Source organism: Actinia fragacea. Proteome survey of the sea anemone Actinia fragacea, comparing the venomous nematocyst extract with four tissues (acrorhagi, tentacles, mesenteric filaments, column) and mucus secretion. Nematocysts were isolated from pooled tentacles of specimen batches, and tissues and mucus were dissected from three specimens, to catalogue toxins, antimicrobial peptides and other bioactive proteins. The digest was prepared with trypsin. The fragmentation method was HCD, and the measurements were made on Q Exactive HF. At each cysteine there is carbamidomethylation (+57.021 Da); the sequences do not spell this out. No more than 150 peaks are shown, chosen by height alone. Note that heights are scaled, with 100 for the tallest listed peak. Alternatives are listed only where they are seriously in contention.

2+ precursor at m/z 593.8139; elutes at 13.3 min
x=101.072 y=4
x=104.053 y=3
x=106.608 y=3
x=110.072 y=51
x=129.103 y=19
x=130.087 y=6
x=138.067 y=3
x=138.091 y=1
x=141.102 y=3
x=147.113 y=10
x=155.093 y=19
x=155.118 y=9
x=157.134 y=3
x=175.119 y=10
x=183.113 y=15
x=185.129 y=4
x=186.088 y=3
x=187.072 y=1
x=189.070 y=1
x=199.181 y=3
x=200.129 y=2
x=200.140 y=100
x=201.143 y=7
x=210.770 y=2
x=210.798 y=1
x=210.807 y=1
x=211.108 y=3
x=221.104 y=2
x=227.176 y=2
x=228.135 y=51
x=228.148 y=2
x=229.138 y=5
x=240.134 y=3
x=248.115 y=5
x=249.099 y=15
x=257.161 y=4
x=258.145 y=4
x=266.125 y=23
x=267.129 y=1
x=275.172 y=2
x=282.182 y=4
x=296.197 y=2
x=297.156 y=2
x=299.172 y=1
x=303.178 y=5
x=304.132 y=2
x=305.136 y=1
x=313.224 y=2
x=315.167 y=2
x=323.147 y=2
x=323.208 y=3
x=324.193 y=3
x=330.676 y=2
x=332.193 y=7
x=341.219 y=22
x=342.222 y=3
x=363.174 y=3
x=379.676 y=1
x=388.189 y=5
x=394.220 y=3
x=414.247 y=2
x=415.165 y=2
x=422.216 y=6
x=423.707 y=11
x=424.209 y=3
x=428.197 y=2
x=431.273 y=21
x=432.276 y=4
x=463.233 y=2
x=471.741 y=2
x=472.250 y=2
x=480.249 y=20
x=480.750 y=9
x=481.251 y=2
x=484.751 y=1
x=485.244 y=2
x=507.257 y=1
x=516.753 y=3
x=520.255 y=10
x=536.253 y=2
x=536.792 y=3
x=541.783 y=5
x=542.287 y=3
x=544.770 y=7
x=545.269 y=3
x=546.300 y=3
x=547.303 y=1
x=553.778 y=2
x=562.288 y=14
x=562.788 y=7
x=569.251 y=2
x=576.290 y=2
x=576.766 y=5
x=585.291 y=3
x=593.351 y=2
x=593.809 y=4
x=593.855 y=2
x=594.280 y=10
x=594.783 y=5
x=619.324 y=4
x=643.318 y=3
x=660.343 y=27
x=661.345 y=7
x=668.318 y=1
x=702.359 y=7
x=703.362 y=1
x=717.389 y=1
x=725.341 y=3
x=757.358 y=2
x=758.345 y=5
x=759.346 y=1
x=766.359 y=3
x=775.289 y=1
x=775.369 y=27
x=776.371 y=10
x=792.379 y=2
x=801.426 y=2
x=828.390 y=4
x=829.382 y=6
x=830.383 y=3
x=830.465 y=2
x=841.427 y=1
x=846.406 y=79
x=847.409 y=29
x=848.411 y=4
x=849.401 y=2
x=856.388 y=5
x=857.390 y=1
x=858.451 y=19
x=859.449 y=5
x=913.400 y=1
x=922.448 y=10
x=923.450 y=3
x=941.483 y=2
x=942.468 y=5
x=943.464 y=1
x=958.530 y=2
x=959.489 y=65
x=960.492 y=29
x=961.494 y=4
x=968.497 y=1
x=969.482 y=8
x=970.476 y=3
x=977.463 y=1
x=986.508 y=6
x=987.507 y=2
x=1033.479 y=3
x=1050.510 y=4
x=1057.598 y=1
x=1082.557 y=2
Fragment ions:
y1	175.119
y2	303.178
y3	431.273
y4	546.300
y5	660.343
y5^2	330.676
y6	775.369
y6^2	388.189
y7	846.406
y7^2	423.707
y8	959.489
y8^2	480.249
y9^2	536.792
b2	228.135
b3	341.219
y3-NH3	414.247
y5-NH3	643.318
y6-H2O	757.358
y6-NH3	758.345
y6-NH3^2	379.676
y7-H2O	828.390
y7-NH3	829.382
y8-H2O	941.483
y8-NH3	942.468
b2-NH3	211.108
b3-H2O	323.208
b3-NH3	324.193
a2	200.140
a3	313.224
precursor^2	593.809
int(LA-CO)	157.134
int(LA)	185.129
int(AD)	187.072
int(LL-CO)	199.181
int(LL)	227.176
int(KQ)	257.161
immonium Q	101.072
a2 isotope	201.143
b2 isotope	229.138
b3 isotope	342.222
y7^2 isotope	424.209
y3 isotope	432.276
y8^2 isotope	480.750
y8^2 2nd isotope	481.251
y4 isotope	547.303
y5 isotope	661.345
y6-NH3 isotope	759.346
y6 isotope	776.371
y7-NH3 isotope	830.383
y7 isotope	847.409
y7 2nd isotope	848.411
y8-NH3 isotope	943.464
y8 isotope	960.492
y8 2nd isotope	961.494
Possible identities:
  NLLADNDKQR (confidence 99%)
Mods: none; Calculated monoisotopic mass: 1185.6102 Da; Error: +2.6 ppm; Intensity explained: 58%; Backbone bonds with an ion: 9 of 9; Protein match: Major antigen-like (LOC116302485, A0A6P8ILG1); Position in protein: 2306-2315